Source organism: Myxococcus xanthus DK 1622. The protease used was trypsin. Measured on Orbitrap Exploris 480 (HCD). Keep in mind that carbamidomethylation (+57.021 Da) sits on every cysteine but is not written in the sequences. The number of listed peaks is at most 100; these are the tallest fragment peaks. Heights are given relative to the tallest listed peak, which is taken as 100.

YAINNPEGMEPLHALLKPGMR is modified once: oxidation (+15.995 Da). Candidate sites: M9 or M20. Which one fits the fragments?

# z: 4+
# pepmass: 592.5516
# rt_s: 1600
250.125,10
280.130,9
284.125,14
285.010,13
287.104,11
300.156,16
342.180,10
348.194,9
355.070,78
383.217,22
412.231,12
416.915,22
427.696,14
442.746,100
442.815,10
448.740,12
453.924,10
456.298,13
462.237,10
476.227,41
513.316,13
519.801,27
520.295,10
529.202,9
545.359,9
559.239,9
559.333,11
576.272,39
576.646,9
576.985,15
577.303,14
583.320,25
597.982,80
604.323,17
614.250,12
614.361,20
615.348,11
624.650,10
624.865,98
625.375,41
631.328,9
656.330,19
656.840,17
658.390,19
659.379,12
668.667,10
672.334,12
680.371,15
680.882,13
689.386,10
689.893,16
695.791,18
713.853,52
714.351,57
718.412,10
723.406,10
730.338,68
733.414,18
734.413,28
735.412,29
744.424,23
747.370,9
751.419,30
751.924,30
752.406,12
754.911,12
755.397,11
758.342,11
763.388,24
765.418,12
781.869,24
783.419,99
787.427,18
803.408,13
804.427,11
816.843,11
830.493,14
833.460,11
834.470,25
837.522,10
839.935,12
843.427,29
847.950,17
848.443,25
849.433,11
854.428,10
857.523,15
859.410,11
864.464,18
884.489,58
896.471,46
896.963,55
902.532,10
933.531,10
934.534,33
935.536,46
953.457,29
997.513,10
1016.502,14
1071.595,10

The location is M20: YAINNPEGMEPLHALLKPGM[+15.9949]R. Ion(s) y4 at 476.227, y9++ at 519.801 and y11++ at 624.865: match for M20, no match for M9.

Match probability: 98%
Assigned peaks: 783.42 [y14++]; 624.87 [y11++]; 597.98 [y16+++]; 884.49 [y8-NH3]; 896.47 [y16++]; 476.23 [y4]; 576.27 [b5]; 751.92 [y14-CH4SO++ 13C]; 751.42 [y14-CH4SO++]; 519.80 [y9++]; 416.92 [y11+++]; 864.46 [y16-CH4SO++]; 604.32 [y5]; 847.95 [y15++]; 689.89 [y12++ 13C]; 680.37 [y12-H2O++]; 830.49 [y7]; 284.13 [internal PEG]; 680.88 [y12-NH3++]; 412.23 [y4-CH4SO]; 754.91 [y13++]; 859.41 [b8]; 689.39 [y12++]; 342.18 [internal INN]; 462.24 [b4]; 631.33 [b17+++]; 348.19 [b3]